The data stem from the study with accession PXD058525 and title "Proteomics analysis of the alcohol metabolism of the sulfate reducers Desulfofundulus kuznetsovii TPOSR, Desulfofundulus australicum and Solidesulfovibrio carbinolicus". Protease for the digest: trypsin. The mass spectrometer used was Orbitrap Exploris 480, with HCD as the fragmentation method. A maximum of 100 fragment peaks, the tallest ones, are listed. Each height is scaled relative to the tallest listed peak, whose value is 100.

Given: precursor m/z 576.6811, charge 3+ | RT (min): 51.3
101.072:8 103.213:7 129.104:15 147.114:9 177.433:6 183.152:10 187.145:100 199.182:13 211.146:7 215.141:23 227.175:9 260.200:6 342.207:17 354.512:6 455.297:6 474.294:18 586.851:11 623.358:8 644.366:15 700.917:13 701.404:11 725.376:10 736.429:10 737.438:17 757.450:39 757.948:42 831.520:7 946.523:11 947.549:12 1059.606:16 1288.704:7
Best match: TILLDLLDKTVNELK
Chance of being right: 99%
Modifications: none; Mass error: +7.8 ppm; Share of listed intensity explained: 69%; Cleavages seen: 8 of 14; From protein: Heat-inducible transcription repressor HrcA (hrcA, A0A4P6HJ00); Protein positions: 265-279; Observed mass: 1727.021 Da
Interpreted peaks:
* 147.11 = y1
* 260.20 = y2
* 946.52 = y8
* 1059.61 = y9
* 586.85 = y10^2+
* 644.37 = y11^2+
* 700.92 = y12^2+
* 757.45 = y13^2+
* 215.14 = b2
* 129.10 = y1-18
* 187.15 = a2
* 199.18 = internal IL-28
* 227.18 = internal IL
* 342.21 = internal LLD
* 757.95 = y13^2+ M+1